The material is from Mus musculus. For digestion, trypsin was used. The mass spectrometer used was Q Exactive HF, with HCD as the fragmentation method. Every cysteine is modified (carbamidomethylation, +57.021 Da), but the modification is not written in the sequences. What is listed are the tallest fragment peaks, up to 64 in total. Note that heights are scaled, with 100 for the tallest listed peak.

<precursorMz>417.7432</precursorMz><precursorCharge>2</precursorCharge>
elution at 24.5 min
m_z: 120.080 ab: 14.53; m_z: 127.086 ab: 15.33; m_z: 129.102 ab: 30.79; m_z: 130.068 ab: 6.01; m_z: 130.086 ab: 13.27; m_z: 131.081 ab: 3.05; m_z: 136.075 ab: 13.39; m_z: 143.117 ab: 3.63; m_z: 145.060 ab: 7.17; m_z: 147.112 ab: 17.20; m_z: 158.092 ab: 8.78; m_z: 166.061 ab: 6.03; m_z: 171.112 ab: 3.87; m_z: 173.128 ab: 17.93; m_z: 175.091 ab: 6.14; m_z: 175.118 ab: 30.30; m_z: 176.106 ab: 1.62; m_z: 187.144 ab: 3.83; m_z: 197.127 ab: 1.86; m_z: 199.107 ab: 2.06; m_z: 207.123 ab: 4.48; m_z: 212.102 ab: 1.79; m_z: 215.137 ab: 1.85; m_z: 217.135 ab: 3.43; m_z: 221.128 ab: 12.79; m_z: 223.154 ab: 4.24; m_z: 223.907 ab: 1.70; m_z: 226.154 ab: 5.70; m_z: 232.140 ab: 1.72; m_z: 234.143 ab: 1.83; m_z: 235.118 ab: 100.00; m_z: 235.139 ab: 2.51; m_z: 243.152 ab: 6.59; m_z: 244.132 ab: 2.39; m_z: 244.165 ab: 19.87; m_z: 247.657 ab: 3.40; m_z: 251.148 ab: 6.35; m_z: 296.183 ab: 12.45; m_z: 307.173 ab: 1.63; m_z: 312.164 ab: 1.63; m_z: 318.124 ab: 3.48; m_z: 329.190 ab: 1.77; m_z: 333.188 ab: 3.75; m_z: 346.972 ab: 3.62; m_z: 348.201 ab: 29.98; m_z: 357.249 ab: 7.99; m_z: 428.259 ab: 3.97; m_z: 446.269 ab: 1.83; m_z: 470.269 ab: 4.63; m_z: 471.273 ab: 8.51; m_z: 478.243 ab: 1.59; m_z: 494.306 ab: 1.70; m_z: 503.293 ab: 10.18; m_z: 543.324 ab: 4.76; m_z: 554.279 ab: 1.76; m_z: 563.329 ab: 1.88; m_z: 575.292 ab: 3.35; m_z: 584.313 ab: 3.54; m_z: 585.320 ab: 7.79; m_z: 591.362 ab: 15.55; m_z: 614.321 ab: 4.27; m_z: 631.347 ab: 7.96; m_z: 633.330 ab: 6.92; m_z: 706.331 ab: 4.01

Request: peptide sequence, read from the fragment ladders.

Precursor m/z 417.7432, charge 2+, neutral mass 833.472 Da.

Start at 19.018 (water plus a proton) and follow the y series from the C-terminus:
y1 147.112: +128.094 = K
y2 244.165: +97.053 = P
y3 357.249: +113.084 = L/I
y4 494.306: +137.057 = H
y5 591.362: +97.056 = P
Delta mass, final y ion to intact peptide (MH+): 243.12 = a gap that fits D + K, or G + W, or R + S (order open)

Reading from the N-terminal end, the b series starts at a proton (1.007):
b2 145.060: +144.053 = a gap that fits G + S (order open)
b 478.243: +333.183 = a gap that this step does not resolve
MH+ minus water minus the last b ion: 338.23 = a gap that this step does not resolve

Between the cleavages of b 145.060 and y 591.362, by the precursor mass: 99.06 = V

From these steps alone: <144.053>VPHLPK. Leu and Ile weigh the same, so both are written L.

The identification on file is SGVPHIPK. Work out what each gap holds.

SG accounts for the 144.053 gap (calc. 144.053).
Calculated mass 833.476 Da; observed 833.472 Da.

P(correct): 99%
Peak annotations:
y1-H2O	129.102
y1-NH3	130.086
b2	145.060
y1	147.112
y2-H2O	226.154
y2	244.165
y4^2	247.657
y5^2	296.183
y3	357.249
b5	478.243
y4	494.306
y5	591.362